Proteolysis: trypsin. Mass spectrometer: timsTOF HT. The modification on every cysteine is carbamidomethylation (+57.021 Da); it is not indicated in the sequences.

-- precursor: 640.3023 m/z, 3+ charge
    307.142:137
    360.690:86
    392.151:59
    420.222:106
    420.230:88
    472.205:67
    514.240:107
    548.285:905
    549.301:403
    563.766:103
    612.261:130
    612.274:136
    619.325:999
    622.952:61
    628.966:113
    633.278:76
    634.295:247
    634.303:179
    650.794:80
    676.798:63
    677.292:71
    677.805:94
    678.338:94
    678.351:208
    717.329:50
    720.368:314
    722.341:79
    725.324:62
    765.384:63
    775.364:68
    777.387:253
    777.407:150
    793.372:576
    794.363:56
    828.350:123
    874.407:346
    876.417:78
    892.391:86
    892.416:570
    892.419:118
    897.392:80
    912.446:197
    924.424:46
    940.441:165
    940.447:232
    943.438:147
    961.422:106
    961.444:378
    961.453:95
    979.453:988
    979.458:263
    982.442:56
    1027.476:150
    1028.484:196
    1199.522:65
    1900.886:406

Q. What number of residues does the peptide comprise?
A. The peptide is 18 residues long.

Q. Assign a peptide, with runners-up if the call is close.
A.
* AKSYVEDFSN(deam)GTAGALCK (secure)

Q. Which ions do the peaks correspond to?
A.
m/z 307.142: y2
m/z 360.690: y7(2+)
m/z 420.230: y3
m/z 514.240: b9(2+)
m/z 548.285: y5
m/z 549.301: b5
m/z 563.766: y11(2+)
m/z 612.274: y12-H2O(2+)
m/z 619.325: y6
m/z 634.295: p-H2O(3+)
m/z 650.794: b12(2+)
m/z 676.798: y13-H2O(2+)
m/z 677.292: b13-H2O(2+)
m/z 677.805: b13-NH3(2+)
m/z 678.351: b6
m/z 720.368: y7
m/z 775.364: b7-H2O
m/z 777.387: y8
m/z 793.372: b7
m/z 874.407: y9-H2O
m/z 892.419: y9
m/z 912.446: a8
m/z 924.424: y17(2+)
m/z 940.441: b8
m/z 961.444: y10-H2O
m/z 979.453: y10
m/z 1027.476: b9
m/z 1199.522: b11